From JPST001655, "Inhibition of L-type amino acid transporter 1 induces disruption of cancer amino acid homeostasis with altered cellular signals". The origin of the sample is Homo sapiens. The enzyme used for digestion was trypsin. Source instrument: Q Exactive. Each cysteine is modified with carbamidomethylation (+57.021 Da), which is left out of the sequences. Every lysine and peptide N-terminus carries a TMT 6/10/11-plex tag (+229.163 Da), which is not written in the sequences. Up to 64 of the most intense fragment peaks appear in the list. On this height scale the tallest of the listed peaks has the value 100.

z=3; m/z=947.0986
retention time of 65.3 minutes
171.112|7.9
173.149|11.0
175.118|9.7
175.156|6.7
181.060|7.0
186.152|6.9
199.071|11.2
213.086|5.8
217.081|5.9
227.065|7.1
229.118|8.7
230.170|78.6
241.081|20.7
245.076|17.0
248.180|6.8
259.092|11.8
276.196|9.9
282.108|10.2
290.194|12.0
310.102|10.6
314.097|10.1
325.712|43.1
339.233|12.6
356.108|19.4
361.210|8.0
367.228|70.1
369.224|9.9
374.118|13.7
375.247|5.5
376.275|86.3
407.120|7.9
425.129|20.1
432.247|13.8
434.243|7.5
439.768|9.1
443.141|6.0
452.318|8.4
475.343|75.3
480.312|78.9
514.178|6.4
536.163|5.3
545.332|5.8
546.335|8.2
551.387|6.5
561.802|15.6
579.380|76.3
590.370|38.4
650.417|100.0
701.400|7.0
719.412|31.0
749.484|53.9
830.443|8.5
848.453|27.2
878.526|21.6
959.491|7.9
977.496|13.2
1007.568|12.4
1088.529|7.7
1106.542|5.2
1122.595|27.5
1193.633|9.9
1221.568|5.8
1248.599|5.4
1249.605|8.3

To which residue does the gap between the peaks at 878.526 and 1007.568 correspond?
Difference 129.042, in line with glutamate (E) (residue mass 129.043).

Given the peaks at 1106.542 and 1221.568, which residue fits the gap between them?
The spacing comes out at 115.026. That corresponds to aspartate (D), residue mass 115.027.

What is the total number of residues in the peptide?
20 residues long.

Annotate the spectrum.
650.417  b4
376.275  y1
480.312  b2
230.170  intact tag
579.380  b3
475.343  y2
367.228  b1
749.484  b5
325.712  b4^2+
590.370  y3
719.412  y4
1122.595  b8
848.453  y5
878.526  b6
241.081  int(EE-H2O)
356.108  int(EED-H2O)
245.076  int(ED)
561.802  b8^2+
374.118  int(EED)
977.496  y6
339.233  a1
1007.568  b7
290.194  b3^2+
259.092  int(EE)
1193.633  b9
439.768  b6^2+
229.118  int(VE)
830.443  y5-H2O
452.318  a2
171.112  int(VA)
959.491  y6-H2O
1088.529  y7-H2O
227.065  int(ED-H2O)
701.400  y4-H2O
551.387  a3
217.081  int(ED-CO)
1221.568  y8
375.247  b5^2+
1106.542  y7

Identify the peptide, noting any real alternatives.
#1 HLVAVEEDAES(ph)EDEEEEDVK, probability 99%

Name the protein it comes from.
Nucleophosmin (NPM1, P06748), residues 115 to 134.